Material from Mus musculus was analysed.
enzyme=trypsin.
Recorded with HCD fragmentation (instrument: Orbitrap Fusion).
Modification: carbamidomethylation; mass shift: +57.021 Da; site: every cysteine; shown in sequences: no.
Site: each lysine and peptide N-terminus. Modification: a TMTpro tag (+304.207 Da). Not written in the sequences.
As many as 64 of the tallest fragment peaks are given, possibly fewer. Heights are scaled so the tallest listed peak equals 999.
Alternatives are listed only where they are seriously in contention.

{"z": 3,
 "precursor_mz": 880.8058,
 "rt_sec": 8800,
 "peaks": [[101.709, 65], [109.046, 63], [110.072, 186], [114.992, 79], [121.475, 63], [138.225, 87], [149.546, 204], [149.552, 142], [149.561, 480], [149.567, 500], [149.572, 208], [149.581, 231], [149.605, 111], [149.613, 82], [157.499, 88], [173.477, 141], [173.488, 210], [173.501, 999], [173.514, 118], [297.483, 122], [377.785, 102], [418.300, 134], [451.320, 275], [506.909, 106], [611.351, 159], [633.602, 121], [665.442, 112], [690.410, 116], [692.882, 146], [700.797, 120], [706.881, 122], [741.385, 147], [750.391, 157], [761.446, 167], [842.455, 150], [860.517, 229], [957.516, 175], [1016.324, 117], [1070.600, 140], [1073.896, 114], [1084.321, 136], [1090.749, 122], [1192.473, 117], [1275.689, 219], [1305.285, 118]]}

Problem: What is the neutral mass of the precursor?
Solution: 2639.396 Da, i.e. (m/z − 1.00728) × 3.

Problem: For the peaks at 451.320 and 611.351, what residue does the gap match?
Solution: The separation is 160.031, consistent with cysteine (C) with carbamidomethylation at residue mass 160.031.

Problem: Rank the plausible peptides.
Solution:
  ISNAAVSVNDHSALAQFCK - almost certain

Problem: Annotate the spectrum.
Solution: H immonium (110.072), b1 (418.300), y1 (451.320), y2 (611.351), b4 (690.410), b11^2+ (706.881), b12^2+ (750.391), b5 (761.446), b14^2+ (842.455), b6 (860.517), y5 (957.516), y6 (1070.600), b10 (1275.689)

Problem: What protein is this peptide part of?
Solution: Trifunctional purine biosynthetic protein adenosine-3 (Gart, Q64737), residues 45 to 63.

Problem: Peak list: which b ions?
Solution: b1, b4, b5, b6, b10, b11, b12 and b14.

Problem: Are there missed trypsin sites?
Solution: The peptide contains none.

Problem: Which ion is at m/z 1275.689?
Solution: What appears at m/z 1275.689 is b10, namely the first 10 residues (ISNAAVSVND), charge 1+.